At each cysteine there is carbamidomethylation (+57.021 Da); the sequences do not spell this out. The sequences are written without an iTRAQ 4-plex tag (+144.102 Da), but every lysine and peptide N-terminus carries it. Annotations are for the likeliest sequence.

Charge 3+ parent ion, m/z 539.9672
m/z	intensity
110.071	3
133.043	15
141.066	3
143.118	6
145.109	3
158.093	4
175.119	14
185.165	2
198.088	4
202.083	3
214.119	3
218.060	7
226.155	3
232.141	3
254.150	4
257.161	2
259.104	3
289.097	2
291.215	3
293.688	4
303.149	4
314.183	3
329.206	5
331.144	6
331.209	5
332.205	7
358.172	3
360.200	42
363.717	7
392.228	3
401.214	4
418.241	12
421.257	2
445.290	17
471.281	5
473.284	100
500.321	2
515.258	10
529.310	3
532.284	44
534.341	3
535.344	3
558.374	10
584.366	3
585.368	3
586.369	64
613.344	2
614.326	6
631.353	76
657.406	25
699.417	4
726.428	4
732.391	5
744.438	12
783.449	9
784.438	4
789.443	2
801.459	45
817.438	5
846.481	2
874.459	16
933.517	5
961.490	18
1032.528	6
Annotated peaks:
133.043 → immonium C(cam)
145.109 → tag ion
158.093 → y1-17
175.119 → y1
202.083 → internal NS
214.119 → internal VN
218.060 → internal CG
232.141 → b1
257.161 → y2-17
259.104 → internal NSG
289.097 → internal ACG
314.183 → y3-17
331.144 → internal CGI
331.209 → y3
332.205 → a3
358.172 → internal VNSG
360.200 → b3
363.717 → y7-18^2+
392.228 → y8-18^2+
401.214 → y4-17
418.241 → y4
445.290 → a4
473.284 → b4
515.258 → y5-17
532.284 → y5
558.374 → a5
586.369 → b5
613.344 → y6-18
614.326 → y6-17
631.353 → y6
657.406 → b6
726.428 → y7-18
744.438 → y7
783.449 → y8-18
784.438 → y8-17
789.443 → a7
801.459 → y8
817.438 → b7
874.459 → b8
961.490 → y9
1032.528 → y10
Possible peptides:
#1 SGALLACGIVNSGVR (99%)
Mods: only the fixed ones | Formula: C65[13C]3H120N21[15N]O21S | Calculated monoisotopic mass: 1616.8790 Da | Error: +0.5 ppm | Matched intensity: 88% | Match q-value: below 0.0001 | Protein's organism: Mus musculus | Observed mass: 1616.880 Da

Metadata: The sample under study is from Mus musculus. Sample details: material: sperm; itraq mix: Cmtm4 knockout and wild type. The peptides result from digestion with trypsin. Analysis was carried out on Q Exactive.